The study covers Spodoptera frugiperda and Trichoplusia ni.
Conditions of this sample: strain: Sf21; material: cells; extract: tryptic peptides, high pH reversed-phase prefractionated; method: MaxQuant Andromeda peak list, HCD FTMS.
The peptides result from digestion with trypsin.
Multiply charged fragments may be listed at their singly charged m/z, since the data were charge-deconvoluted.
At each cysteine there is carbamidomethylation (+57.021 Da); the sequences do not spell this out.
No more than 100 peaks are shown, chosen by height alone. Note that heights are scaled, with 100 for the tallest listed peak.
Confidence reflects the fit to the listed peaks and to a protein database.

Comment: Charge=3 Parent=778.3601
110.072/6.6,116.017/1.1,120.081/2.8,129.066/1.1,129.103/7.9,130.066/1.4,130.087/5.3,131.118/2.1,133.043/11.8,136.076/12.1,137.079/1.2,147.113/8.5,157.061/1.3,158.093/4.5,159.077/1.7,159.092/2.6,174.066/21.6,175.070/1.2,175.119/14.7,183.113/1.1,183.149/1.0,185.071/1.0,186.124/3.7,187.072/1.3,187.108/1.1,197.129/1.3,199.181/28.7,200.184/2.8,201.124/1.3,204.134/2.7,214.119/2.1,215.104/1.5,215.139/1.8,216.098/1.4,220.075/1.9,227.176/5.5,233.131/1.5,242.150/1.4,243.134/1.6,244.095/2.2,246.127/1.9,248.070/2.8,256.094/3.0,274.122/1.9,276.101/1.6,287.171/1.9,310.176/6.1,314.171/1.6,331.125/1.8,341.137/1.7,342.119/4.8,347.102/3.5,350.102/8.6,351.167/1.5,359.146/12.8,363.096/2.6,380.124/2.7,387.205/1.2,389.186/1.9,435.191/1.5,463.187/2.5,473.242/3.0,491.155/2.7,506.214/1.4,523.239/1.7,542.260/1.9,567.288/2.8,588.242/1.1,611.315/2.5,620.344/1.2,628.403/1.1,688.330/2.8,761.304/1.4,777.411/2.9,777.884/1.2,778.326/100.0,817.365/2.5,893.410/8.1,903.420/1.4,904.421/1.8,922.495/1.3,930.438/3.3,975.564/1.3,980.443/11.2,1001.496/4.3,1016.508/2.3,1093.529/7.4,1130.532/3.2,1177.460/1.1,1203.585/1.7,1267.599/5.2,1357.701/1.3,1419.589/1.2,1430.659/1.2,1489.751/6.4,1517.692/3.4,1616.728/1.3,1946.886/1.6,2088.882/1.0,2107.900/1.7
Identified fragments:
ion	m/z
Imm-H	110.072
y1-H2O	129.103
y1-NH3	130.087
Imm-C(cam)	133.043
Imm-Y	136.076
Imm-Y 13C	137.079
y1	147.113
a2	199.181
a2 13C	200.184
b2	227.176
y2	310.176
internal-EAL	314.171
internal-SDQ	331.125
internal-CSD	363.096
b3	387.205
y3	473.242
internal-CSDQ	491.155
y5	688.330
y6	817.365
b8	903.420
y15(2+)	930.438
y8	1001.496
y9	1130.532
y10	1267.599
y11	1430.659
y12	1517.692
y16	1946.886
y17-H2O	2088.882
Rank 1: LICSDQVSYHEALETNYYK
Probability: 99%
Alternative assignments: none close
Formula: C103H153N25O35S; Calculated mass: 2332.0682 Da; Matched intensity: 31%; Bonds covered: 13 of 18; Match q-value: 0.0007